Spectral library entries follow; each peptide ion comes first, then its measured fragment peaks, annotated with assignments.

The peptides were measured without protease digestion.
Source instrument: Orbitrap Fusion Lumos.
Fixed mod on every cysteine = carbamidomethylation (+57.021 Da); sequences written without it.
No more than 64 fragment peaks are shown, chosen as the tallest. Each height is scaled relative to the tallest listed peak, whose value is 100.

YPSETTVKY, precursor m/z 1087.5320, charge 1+
129.102, 62%
136.075, 32% (imm(Y))
185.092, 30%
228.170, 21%
233.128, 37% (a2)
261.122, 30% (b2)
284.159, 22%
296.123, 57% (PSE-H2O internal)
300.118, 9%
310.175, 60% (y2)
314.133, 77% (PSE internal)
330.143, 15%
348.154, 29% (b3)
383.154, 16%
397.170, 83%
401.165, 17%
409.243, 11% (y3)
413.202, 12%
415.181, 61% (PSET internal)
449.201, 18% (a4)
454.192, 16%
459.186, 30% (b4-H2O)
462.196, 9%
463.180, 9%
477.196, 49% (b4)
480.207, 61%
498.218, 85%
500.232, 9%
510.290, 16% (y4)
516.228, 35% (PSETT internal)
531.243, 15%
533.220, 14%
542.222, 11%
550.250, 24% (a5)
560.233, 30% (b5-H2O)
578.244, 35% (b5)
579.275, 24%
587.302, 12%
597.286, 67%
611.338, 21% (y5)
615.298, 27% (PSETTV internal)
616.257, 9%
617.251, 15%
632.283, 19%
634.261, 9%
643.270, 60%
651.296, 25% (a6)
661.281, 100% (b6-H2O)
679.291, 44% (b6)
706.338, 10%
715.328, 17%
732.354, 23%
733.331, 11%
740.380, 11% (y6)
742.338, 21%
750.365, 58% (a7)
760.349, 43% (b7-H2O)
778.360, 34% (b7)
827.413, 10% (y7)
888.445, 12% (b8-H2O)
906.453, 34% (b8)
924.464, 52% (y8)
1051.508, 13%
1069.519, 28% (precursor-H2O)
Confidence: 99%

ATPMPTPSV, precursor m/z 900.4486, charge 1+
110.071, 2%
115.086, 6%
120.080, 2%
129.102, 2%
136.075, 1%
153.102, 5%
155.081, 1%
157.096, 2% (PS-CO internal)
171.113, 6% (TP-CO internal)
173.128, 5%
181.097, 6% (TP-H2O internal)
185.091, 11% (PS internal)
185.128, 1%
199.107, 11% (TP internal)
201.105, 13% (PM-CO internal)
201.121, 2%
203.102, 1%
205.118, 6% (y2)
209.091, 4%
211.107, 1%
226.118, 1%
229.100, 24% (PM internal)
252.133, 18%
270.144, 6% (b3)
278.149, 2% (PTP-H2O internal)
284.160, 3% (y3-H2O)
287.117, 3%
296.122, 2%
296.160, 2% (PTP internal)
302.170, 100% (y3)
308.141, 1%
312.136, 2% (TPM-H2O internal)
325.186, 6%
326.152, 2% (PMP internal)
328.167, 1%
330.147, 4% (TPM internal)
353.181, 1%
365.181, 2%
371.190, 1%
382.178, 2%
383.171, 2% (b4-H2O)
383.192, 3% (PTPS internal)
385.208, 1% (y4-H2O)
395.191, 2%
399.205, 2%
401.181, 3% (b4)
403.217, 10% (y4)
409.189, 6%
413.202, 8%
427.199, 15% (TPMP internal)
456.244, 2%
464.249, 1%
482.259, 9% (y5-H2O)
498.236, 1% (b5)
500.270, 29% (y5)
523.286, 2%
581.274, 4% (b6-H2O)
599.285, 2% (b6)
629.290, 1%
631.310, 5% (y6)
710.353, 1% (y7-H2O)
723.320, 1%
728.362, 10% (y7)
751.308, 1%
Confidence: 99%